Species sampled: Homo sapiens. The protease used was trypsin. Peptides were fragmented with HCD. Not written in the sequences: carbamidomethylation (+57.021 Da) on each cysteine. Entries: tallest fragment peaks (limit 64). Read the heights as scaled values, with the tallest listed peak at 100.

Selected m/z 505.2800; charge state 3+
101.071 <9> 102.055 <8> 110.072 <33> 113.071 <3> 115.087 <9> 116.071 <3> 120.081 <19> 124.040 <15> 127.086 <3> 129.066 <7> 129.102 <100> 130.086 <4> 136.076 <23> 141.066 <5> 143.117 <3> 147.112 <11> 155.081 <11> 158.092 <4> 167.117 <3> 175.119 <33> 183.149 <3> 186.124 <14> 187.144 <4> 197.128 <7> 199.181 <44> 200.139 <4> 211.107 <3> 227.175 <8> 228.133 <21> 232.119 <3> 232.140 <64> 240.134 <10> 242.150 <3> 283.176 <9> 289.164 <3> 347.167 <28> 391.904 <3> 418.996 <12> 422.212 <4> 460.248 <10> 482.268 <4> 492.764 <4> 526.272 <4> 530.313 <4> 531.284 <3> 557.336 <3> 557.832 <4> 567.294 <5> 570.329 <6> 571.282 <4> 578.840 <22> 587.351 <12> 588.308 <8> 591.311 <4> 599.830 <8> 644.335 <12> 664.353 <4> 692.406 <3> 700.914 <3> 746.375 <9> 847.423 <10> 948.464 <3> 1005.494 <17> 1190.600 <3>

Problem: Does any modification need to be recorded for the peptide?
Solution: Yes, the following: deamidation on N13.

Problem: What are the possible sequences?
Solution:
* LLPGKGTTGTQLN[Deamidated]GR 90%

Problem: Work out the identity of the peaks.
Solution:
y1	175.12
y2	232.14
y3	347.17
y4	460.25
y5	588.31
y7	746.38
y8	847.42
y9	948.46
y10	1005.49
y11^2+	567.29
y12	1190.60
y13^2+	644.34
b2	227.18
y1-17	158.09
y5-17	571.28
a2	199.18
int. PGK	283.18
immonium Q	101.07

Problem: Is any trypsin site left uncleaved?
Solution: It contains 1, located after K5.

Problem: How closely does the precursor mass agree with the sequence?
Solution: By calculation the m/z is 505.2826, which means an error of -5.2 ppm.